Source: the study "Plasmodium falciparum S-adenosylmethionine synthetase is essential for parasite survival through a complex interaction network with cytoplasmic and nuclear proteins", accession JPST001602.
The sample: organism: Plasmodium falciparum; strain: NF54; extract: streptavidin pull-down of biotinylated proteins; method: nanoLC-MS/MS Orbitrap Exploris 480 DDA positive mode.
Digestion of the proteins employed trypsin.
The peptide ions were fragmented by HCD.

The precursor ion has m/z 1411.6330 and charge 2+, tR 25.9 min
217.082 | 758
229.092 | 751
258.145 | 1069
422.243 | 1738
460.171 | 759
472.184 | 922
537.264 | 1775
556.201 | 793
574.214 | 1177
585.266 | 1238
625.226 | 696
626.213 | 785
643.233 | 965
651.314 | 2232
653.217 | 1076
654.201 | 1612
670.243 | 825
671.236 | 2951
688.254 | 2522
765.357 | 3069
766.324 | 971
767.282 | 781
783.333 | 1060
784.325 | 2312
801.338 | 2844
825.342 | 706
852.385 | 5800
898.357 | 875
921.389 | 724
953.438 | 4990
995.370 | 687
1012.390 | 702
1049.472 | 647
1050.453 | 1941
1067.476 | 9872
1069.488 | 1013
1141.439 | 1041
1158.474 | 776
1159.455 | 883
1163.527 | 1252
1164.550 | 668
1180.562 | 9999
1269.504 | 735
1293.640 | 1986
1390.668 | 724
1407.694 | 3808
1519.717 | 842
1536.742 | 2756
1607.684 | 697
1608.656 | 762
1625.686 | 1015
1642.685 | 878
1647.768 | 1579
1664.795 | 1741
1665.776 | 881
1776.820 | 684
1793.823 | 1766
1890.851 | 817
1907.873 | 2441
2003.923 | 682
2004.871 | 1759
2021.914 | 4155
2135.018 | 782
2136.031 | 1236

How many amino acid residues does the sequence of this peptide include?
Its length is 24 residues.

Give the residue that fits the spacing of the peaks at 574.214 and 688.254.
Gap of 114.040 observed, consistent with residue mass 114.043 for asparagine (N).

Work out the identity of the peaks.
{"1180.56": "y10", "1067.48": "y9", "852.39": "y7", "953.44": "y8", "2021.91": "y17", "1407.69": "y12", "765.36": "y6", "671.24": "b6-NH3", "801.34": "b7", "1536.74": "y13", "688.25": "b6", "1907.87": "y16", "784.33": "b7-NH3", "651.31": "y5", "1293.64": "y11", "1050.45": "y9-NH3", "537.26": "y4", "1793.82": "y15", "2004.87": "y17-NH3", "1664.80": "y14", "422.24": "y3", "1647.77": "y14-NH3", "1163.53": "y10-NH3", "2136.03": "y18 13C", "574.21": "b5", "258.15": "y2-NH3", "783.33": "b7-H2O", "1141.44": "b10-NH3", "1625.69": "b14-NH3", "1642.69": "b14", "898.36": "b8-NH3", "1519.72": "y13-NH3", "670.24": "b6-H2O", "1890.85": "y16-NH3", "556.20": "b5-H2O", "2135.02": "y18", "1158.47": "b10", "460.17": "b4", "217.08": "b2", "229.09": "internal-NN", "1269.50": "b11-NH3", "1390.67": "y12-NH3", "1012.39": "b9-NH3", "1776.82": "y15-NH3", "2003.92": "y17-H2O", "1049.47": "y9-H2O"}

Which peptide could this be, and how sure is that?
SEDQNNINNEQENILNTSNNDFQK
Certainty: 99%